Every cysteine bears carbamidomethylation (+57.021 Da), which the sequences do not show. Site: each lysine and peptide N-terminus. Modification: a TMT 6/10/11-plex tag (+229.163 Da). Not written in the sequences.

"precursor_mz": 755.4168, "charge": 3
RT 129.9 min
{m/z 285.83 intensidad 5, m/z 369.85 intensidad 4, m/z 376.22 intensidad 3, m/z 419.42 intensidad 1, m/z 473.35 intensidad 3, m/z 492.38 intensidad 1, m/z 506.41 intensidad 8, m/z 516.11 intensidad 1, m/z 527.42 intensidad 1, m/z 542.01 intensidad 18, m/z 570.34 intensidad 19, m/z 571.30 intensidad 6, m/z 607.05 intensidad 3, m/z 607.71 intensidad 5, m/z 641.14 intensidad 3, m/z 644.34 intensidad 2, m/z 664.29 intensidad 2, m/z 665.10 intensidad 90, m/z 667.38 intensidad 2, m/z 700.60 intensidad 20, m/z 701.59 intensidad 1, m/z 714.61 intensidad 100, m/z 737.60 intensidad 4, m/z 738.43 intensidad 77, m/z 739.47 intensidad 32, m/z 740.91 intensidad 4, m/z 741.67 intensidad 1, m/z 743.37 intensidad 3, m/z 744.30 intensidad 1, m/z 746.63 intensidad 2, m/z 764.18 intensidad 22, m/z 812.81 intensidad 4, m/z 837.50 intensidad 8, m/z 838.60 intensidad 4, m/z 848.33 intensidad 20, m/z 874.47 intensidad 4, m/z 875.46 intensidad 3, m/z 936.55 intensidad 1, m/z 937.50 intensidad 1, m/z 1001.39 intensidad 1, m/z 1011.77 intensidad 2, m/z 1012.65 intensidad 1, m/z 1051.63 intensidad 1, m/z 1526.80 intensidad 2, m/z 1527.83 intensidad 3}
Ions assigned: 376.22 (y1); 473.35 (y2); 570.34 (y3); 285.83 (y3^2+); 738.43 (y5); 369.85 (y5^2+); 837.50 (y6); 936.55 (y7); 1051.63 (y8); 644.34 (b3); 743.37 (b4); 874.47 (b5); 506.41 (b6^2+); 542.01 (b7^2+); 665.10 (b9^2+); 714.61 (b10^2+); 1526.80 (b11); 764.18 (b11^2+); 848.33 (b13^2+); 571.30 (y3 isotope); 739.47 (y5 isotope); 744.30 (b4 isotope); 838.60 (y6 isotope); 1527.83 (b11 isotope)
Shortlist:
1. WVEVMHAMDVVPAPPK: 0.99
PTMs: only the fixed ones | Formula: C99[13C]8H168N22[15N]2O25S2 | Precursor error: +1.0 ppm | Share of listed intensity explained: 87% | Backbone bonds with an ion: 12 of 15 | Species: Paratrimastix pyriformis

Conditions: Organism of origin: Paratrimastix pyriformis. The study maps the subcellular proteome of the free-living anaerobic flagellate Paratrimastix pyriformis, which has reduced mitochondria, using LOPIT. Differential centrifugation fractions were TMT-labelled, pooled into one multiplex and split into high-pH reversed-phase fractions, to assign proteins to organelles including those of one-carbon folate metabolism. Conditions of this sample: material: cells; tmt channels: differential centrifugation subcellular fractions (LOPIT). Digestion: trypsin. Acquired on Orbitrap Fusion with CID. Fragments were measured at unit resolution, so match them within 0.5 m/z.